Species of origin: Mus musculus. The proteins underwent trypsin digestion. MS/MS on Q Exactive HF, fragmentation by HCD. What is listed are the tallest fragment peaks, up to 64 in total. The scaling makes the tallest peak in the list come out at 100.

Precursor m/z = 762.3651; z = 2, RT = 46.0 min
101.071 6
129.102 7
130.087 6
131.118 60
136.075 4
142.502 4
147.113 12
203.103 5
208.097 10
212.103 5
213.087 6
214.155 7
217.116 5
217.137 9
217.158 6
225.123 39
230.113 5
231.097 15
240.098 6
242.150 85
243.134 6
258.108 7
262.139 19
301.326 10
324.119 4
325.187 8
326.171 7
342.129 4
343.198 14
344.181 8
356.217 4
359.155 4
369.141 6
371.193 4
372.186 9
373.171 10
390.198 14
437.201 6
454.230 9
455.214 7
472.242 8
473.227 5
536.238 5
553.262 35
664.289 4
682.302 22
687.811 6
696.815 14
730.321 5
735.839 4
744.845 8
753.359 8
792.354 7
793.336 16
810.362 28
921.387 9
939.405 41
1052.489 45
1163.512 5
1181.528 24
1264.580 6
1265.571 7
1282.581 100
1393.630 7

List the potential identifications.
LQTELEQEYQDK
Estimated confidence: very high, 99%
Also possible: -

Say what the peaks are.
147.11 (y1) | 262.14 (y2) | 390.20 (y3) | 553.26 (y4) | 682.30 (y5) | 810.36 (y6) | 939.41 (y7) | 1052.49 (y8) | 1181.53 (y9) | 1282.58 (y10) | 242.15 (b2) | 343.20 (b3) | 472.24 (b4) | 129.10 (y1-H2O) | 130.09 (y1-NH3) | 372.19 (y3-H2O) | 373.17 (y3-NH3) | 536.24 (y4-NH3) | 664.29 (y5-H2O) | 792.35 (y6-H2O) | 793.34 (y6-NH3) | 921.39 (y7-H2O) | 1163.51 (y9-H2O) | 1264.58 (y10-H2O) | 696.82 (y11-H2O^2) | 225.12 (b2-NH3) | 325.19 (b3-H2O) | 326.17 (b3-NH3) | 454.23 (b4-H2O) | 455.21 (b4-NH3) | 214.16 (a2) | 753.36 (precursor-H2O^2) | 203.10 (int TE-CO) | 212.10 (int QT-H2O) | 213.09 (int TE-H2O) | 230.11 (int QT) | 231.10 (int TE) | 240.10 (int EQ-H2O) | 243.13 (int EL) | 258.11 (int EQ) | 344.18 (int TEL) | 359.16 (int QTE) | 371.19 (int LEQ) | 473.23 (int TELE) | 101.07 (immonium Q) | 136.08 (immonium Y)

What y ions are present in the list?
y1, y2, y3, y4, y5, y6, y7, y8, y9 and y10.

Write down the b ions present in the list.
b2, b3 and b4.